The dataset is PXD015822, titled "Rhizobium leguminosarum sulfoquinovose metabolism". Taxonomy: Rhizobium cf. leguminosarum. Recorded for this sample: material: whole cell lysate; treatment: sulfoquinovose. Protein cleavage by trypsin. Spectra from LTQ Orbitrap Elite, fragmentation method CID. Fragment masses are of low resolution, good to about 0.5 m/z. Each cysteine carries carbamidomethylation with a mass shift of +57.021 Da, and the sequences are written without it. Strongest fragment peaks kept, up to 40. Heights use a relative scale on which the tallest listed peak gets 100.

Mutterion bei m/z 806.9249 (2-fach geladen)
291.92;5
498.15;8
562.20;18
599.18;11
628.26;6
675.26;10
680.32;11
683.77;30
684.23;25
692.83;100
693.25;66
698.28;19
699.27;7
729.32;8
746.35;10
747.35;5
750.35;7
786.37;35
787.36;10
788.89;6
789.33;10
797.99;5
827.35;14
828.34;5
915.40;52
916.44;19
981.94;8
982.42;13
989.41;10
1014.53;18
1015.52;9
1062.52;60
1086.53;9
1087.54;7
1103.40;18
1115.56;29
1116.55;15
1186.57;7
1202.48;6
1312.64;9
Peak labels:
b5: 498.15
b6: 599.18
y6: 628.26
b7-H2O: 680.32
y14-H2O^2: 683.77
y14^2: 692.83
b7: 698.28
b7 13C: 699.27
y7: 729.32
y15^2: 750.35
y8: 786.37
y8 13C: 787.36
p-H2O^2: 797.99
b8: 827.35
b8 13C: 828.34
y9: 915.40
y9 13C: 916.44
y10: 1014.53
y10 13C: 1015.52
y11: 1115.56
y11 13C: 1116.55
y12: 1186.57
b13: 1312.64
Leading candidate: IDPTATVEGTDVIGPK
Confidence: 0.99
Alternative assignments: nothing close
PTMs: none
Precursor error: -0.2 ppm
Observed mass: 1611.835 Da